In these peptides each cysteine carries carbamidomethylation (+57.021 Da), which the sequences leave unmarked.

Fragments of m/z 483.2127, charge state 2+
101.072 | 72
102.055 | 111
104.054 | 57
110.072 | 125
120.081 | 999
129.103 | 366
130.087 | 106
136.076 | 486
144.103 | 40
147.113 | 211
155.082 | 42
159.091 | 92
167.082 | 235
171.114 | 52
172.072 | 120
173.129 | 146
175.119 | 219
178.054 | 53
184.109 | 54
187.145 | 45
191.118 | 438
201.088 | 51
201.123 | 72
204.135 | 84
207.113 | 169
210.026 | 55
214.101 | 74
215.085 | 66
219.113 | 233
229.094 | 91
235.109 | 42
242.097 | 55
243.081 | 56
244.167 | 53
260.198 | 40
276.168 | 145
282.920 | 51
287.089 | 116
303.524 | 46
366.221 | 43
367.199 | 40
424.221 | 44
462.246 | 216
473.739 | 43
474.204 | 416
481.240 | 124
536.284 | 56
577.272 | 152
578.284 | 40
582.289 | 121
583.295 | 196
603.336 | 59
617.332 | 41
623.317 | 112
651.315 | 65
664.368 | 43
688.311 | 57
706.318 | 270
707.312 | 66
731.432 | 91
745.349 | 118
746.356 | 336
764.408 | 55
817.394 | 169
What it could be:
1. QMEDWTR, secure
Molecular formula: C40H60N12O14S
Mass error: +3.7 ppm
Intensity explained: 22%
Protein: Extracellular solute-binding protein (KB449_06045, A0ABT6TDU5)
Protein positions: 486-492
Precursor neutral mass: 964.411 Da
Order not shown by the fragments: Q1-M2
Fragment annotation: 101.072 is a1 | 102.055 is E immonium | 104.054 is M immonium | 159.091 is W immonium | 175.119 is y1 | 242.097 is b2-H2O | 243.081 is b2-NH3 | 276.168 is y2 | 462.246 is y3 | 474.204 is precursor-H2O++ | 577.272 is y4 | 688.311 is y5-H2O | 706.318 is y5

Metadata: This one is from Cohnella sp. Enzyme used for proteolysis: trypsin. Run on Q Exactive HF, fragmented with HCD.